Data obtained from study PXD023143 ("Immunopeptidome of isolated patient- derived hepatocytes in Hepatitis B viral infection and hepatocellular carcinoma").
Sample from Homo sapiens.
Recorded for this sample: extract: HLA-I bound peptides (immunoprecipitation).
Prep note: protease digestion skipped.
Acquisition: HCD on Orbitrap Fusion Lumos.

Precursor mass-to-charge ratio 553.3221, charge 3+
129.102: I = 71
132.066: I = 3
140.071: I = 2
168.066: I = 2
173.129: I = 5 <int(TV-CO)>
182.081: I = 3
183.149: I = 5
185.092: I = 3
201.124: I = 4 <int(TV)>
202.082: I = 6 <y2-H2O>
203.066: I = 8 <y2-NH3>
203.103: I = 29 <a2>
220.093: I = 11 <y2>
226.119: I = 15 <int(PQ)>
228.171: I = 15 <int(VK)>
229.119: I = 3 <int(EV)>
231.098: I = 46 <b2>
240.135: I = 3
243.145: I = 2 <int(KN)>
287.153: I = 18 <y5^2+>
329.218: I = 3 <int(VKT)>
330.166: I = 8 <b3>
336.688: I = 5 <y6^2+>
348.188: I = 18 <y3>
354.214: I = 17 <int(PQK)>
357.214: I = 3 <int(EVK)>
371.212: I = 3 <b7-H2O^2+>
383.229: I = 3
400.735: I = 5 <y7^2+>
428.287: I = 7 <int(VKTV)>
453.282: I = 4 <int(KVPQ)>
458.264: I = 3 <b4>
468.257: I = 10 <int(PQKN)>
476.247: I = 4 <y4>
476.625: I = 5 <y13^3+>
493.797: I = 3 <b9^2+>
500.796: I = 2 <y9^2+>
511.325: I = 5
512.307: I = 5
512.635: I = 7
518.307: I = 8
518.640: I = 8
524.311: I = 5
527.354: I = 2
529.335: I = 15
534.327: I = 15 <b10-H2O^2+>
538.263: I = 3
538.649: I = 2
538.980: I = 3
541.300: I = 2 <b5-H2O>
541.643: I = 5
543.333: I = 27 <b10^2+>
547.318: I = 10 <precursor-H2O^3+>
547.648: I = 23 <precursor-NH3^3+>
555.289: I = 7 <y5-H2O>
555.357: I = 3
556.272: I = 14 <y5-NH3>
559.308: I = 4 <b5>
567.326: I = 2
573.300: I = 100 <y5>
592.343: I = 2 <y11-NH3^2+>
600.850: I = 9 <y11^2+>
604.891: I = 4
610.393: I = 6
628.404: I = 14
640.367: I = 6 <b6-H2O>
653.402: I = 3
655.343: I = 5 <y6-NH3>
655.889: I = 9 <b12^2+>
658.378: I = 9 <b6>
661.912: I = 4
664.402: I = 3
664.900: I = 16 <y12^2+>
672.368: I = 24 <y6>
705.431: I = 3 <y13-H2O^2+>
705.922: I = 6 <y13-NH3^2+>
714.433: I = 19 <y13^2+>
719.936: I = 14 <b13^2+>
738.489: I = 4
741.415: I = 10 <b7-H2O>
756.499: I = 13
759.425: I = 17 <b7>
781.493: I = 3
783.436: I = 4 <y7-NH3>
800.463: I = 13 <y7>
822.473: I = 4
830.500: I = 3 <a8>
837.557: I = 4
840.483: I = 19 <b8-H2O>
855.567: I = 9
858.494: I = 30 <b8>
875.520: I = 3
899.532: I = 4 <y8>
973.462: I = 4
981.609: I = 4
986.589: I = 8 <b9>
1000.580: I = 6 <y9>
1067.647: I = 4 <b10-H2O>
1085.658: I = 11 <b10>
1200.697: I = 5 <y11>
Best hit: TEVKTVTVKVPQKNS
Match confidence: very strong, 99%
Formula: C72H128N20O24
Precursor error: +2.1 ppm
Share of listed intensity explained: 74%
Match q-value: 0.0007
Species: Homo sapiens
Observed mass: 1656.944 Da
Residues whose order the peaks leave open: T1-E2, N14-S15